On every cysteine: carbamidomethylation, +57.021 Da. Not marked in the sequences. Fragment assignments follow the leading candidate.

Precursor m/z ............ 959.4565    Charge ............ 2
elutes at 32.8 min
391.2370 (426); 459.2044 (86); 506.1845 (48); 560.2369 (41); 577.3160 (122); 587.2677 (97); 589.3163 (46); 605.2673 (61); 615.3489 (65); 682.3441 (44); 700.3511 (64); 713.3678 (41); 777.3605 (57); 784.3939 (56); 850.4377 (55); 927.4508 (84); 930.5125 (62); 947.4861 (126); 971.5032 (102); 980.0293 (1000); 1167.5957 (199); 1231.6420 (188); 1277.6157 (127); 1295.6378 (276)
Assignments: 391.2370 [y3 +PFK]; 577.3160 [y4 +W]; 1167.5957 [y9]; 1295.6378 [y10 +Q]; 1231.6420 [y10-CH4SO]; 1277.6157 [y10-H2O]; 506.1845 [b5-H2O]; 605.2673 [b6-H2O]; 927.4508 [prec-CH4SO(2+)]
Best match: FSDSSVQSDM(ox)KLWPFK (0.90)
Chemical formula: C87H128N20O27S
Precursor mass error: +0.3 ppm
Backbone bonds with an ion: 4 of 15
Observed mass: 1916.898 Da
Order not shown by the fragments: F1-V6, S8-L12, P14-K16

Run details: In terms of species, the sample is from Arabidopsis thaliana. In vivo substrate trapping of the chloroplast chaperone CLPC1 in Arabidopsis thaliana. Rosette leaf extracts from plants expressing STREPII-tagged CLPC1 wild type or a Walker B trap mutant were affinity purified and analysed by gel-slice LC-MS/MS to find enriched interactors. The protease used was trypsin. Spectra from Q Exactive.